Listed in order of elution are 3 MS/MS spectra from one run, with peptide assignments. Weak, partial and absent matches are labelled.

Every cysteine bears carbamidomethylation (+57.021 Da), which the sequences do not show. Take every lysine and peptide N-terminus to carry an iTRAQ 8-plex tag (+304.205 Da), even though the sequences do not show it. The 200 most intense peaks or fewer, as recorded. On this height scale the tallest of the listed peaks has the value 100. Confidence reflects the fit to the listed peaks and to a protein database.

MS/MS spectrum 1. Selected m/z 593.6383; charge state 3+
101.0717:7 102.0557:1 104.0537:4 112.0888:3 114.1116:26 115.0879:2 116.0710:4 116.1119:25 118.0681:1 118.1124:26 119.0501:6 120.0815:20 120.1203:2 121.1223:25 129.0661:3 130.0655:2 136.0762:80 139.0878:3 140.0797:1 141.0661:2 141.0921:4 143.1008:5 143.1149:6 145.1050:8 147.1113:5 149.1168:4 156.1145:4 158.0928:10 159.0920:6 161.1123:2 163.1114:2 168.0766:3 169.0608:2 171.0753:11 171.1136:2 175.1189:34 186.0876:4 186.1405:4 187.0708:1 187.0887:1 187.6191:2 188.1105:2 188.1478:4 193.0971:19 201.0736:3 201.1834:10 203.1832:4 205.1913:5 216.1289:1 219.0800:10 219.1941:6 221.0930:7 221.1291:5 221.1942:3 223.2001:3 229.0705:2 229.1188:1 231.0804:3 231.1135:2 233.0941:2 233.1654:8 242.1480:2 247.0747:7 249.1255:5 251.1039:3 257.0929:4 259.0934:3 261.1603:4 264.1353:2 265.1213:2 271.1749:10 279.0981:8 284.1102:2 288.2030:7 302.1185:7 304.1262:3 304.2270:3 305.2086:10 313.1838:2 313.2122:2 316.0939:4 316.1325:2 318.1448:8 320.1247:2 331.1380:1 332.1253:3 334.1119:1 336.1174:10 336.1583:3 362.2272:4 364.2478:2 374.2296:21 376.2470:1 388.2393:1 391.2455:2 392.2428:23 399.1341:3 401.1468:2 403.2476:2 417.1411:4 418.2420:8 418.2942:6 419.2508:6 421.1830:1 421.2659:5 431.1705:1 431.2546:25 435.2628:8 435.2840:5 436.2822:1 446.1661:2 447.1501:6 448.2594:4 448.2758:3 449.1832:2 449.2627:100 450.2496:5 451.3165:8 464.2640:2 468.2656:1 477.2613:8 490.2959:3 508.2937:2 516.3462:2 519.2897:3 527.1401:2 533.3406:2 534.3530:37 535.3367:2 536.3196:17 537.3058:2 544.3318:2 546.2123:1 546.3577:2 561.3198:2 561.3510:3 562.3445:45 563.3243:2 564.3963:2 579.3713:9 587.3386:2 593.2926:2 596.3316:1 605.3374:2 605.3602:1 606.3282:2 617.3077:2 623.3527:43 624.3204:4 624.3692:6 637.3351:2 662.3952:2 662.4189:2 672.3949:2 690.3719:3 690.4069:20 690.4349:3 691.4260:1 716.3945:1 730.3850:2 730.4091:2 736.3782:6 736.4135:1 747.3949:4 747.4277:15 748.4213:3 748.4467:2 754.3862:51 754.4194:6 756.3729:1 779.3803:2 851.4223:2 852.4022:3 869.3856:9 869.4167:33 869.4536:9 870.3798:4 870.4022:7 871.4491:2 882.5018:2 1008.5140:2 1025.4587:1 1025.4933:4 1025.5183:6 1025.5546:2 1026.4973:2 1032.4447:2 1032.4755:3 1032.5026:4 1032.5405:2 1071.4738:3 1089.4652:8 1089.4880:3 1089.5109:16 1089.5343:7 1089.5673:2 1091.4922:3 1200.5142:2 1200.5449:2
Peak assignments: 101.07 imm. Q; 104.05 imm. M; 114.11 reporter; 116.11 reporter; 118.11 reporter; 120.12 reporter; 121.12 reporter; 136.08 imm. Y; 158.09 y1-NH3; 171.11 internal GL; 175.12 y1; 186.09 internal QG; 193.10 internal GY-CO; 219.08 internal MS; 221.09 internal GY; 233.17 internal FI-CO; 242.15 internal LQ; 247.07 internal DM; 251.10 internal YD-CO; 261.16 internal FI; 271.17 y2-NH3; 279.10 internal YD; 288.20 y2; 302.12 internal MST-H2O; 320.12 internal MST; 336.12 internal GYD; 364.25 a1; 392.24 b1; 418.24 y3-NH3; 421.27 a2; 431.25 b2-H2O; 435.26 y3; 449.26 b2; 519.29 y4-NH3; 534.35 a3; 536.32 y4; 544.33 b3-H2O; 562.34 b3; 605.34 y5-H2O; 606.33 y5-NH3; 623.35 y5; 672.39 b4-H2O; 690.41 b4; 730.41 b5-NH3; 736.38 y6-H2O; 747.43 b5; 754.39 y6; 851.42 y7-H2O; 852.40 y7-NH3; 869.42 y7; 1025.52 b7; 1032.48 y8; 1071.47 y9-H2O; 1089.51 y9; 1200.54 y10-NH3
Proposed peptide: SGLQGYDMSTFIR
How sure: 99%
Alternative assignments: n/a
Matched intensity: 62% | Protein: ENTH domain-containing protein (PICALM, A0ABI7YYW7) | Protein positions: 113-125 | Organism: Felis catus | Precursor neutral mass: 1777.893 Da

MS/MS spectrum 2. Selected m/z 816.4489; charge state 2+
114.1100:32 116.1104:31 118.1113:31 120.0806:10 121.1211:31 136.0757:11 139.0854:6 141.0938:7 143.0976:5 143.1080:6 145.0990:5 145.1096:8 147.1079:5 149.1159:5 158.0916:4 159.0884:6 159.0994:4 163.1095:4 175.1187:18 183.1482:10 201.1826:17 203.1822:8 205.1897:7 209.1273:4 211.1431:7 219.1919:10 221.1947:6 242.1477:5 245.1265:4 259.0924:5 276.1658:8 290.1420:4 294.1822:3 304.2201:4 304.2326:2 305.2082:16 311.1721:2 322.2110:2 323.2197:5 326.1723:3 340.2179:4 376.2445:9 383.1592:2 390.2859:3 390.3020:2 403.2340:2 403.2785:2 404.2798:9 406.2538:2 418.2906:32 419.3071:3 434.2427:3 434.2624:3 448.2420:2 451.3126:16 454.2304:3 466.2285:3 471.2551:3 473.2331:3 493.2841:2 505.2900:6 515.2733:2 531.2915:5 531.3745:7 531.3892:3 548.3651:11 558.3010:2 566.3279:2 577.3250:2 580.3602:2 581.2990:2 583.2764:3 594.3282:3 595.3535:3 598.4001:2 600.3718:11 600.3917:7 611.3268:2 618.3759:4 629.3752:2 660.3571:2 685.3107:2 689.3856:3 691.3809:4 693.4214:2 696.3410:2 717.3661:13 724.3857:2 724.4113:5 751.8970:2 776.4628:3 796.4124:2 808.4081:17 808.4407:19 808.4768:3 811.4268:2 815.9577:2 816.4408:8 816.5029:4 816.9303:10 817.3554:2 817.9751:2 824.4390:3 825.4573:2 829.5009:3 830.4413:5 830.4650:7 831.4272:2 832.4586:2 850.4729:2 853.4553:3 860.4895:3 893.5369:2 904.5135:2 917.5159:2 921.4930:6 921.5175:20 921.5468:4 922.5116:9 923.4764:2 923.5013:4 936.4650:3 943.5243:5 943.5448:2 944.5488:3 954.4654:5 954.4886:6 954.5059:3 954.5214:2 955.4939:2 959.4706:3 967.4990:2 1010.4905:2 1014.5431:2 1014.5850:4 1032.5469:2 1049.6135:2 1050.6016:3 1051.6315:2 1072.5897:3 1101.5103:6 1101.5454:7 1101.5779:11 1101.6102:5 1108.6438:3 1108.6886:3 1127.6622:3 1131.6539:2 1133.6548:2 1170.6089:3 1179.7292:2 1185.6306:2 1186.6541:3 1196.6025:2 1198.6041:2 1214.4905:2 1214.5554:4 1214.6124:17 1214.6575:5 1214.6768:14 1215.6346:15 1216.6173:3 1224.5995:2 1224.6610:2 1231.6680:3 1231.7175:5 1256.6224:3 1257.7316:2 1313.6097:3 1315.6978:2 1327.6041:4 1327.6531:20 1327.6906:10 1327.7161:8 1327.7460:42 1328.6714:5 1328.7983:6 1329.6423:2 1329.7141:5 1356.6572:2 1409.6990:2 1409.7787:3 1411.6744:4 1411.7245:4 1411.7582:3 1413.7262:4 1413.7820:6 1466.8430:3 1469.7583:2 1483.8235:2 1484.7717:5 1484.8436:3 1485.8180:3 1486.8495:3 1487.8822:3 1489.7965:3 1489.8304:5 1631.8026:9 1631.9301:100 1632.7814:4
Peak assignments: none
Proposed peptide: not identified
Precursor neutral mass: 1630.883 Da

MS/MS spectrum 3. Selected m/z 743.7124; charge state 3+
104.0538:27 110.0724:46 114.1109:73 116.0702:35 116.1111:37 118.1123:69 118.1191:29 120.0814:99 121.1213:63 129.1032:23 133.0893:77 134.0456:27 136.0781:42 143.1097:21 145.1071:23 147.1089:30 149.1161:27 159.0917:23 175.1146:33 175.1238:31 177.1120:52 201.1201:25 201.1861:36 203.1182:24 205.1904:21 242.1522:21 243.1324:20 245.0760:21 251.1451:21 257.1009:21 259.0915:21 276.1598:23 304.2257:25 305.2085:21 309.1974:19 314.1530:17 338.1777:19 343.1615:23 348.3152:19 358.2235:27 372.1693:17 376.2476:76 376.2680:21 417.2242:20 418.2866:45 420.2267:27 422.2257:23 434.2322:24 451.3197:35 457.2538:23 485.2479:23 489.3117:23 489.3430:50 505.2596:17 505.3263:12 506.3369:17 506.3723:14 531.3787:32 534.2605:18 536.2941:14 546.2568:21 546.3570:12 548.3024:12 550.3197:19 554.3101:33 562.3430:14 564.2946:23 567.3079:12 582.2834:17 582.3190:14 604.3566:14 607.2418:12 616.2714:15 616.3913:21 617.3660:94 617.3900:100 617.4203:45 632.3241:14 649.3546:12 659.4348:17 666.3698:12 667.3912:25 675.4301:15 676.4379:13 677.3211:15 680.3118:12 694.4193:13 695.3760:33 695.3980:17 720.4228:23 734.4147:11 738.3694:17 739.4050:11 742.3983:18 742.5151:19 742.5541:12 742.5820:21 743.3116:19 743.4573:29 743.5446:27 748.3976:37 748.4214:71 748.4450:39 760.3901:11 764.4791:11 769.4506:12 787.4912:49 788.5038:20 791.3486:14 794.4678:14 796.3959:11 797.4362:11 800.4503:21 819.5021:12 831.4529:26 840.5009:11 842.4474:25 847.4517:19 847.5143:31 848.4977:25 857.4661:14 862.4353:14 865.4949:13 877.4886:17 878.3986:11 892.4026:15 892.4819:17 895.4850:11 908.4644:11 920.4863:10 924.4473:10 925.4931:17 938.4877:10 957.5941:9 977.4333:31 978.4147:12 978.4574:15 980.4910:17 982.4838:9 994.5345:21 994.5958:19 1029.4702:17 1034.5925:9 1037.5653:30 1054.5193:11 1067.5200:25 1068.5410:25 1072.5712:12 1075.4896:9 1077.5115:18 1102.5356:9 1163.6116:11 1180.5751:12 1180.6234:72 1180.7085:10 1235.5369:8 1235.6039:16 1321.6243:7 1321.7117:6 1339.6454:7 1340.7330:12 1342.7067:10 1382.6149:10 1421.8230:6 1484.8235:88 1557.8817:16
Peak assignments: 104.05 imm. M; 110.07 imm. H; 114.11 reporter; 116.11 reporter; 118.11 reporter; 118.12 reporter; 121.12 reporter; 134.05 y1; 245.08 y2-H2O; 376.25 b1; 489.34 b2; 617.39 b3; 748.42 b4; 791.35 y6; 819.50 a5; 847.51 b5; 1557.88 b11-H2O
Proposed peptide: ALQMVFPIFSHLFMED
How sure: 90%
Alternative assignments: n/a
Matched intensity: 19% | Protein: AIG1-type G domain-containing protein (A0ABI8AAE0) | Protein positions: 432-447 | Organism: Felis catus | Precursor neutral mass: 2228.115 Da

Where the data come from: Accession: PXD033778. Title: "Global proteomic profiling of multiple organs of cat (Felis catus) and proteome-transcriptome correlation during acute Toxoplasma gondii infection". Biological source: Felis catus. Experimental condition: time: 7 days post-infection. Proteins were proteolysed with trypsin. Recorded on TripleTOF 5600.